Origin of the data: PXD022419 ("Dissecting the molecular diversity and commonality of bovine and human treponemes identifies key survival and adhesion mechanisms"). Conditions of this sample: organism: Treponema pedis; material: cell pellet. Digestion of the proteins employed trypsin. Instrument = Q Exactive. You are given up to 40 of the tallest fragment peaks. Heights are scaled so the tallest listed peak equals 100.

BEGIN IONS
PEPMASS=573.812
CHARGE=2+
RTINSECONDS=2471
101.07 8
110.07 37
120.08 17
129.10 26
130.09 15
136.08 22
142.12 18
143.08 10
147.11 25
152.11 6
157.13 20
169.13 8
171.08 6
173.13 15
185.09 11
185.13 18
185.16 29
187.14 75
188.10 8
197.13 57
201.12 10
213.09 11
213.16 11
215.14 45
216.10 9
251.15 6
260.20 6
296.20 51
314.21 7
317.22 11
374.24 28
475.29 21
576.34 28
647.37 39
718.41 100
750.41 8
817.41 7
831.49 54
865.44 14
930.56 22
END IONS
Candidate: AIPDYVNNLK
Match probability: 99%
Explained intensity: 20%; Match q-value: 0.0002; Protein: Uncharacterized protein (TPE_2287, S6A4T6); Residues: 486-495; Observed mass: 1145.609 Da; Order not shown by the fragments: A1-I2, Y5-N7
Peak assignments: 147.11 (y1); 260.20 (y2); 374.24 (y3); 750.41 (y6); 865.44 (y7); 185.13 (b2); 129.10 (y1-H2O); 130.09 (y1-NH3); 157.13 (a2); 136.08 (imm Y)
Likely co-fragmented peptide: LTVIAATTGGLK (2+, m/z 572.85): 215.14 (b2); 314.21 (b3); 317.22 (y3); 475.29 (y5); 576.34 (y6); 647.37 (y7); 718.41 (y8); 831.49 (y9); 930.56 (y10)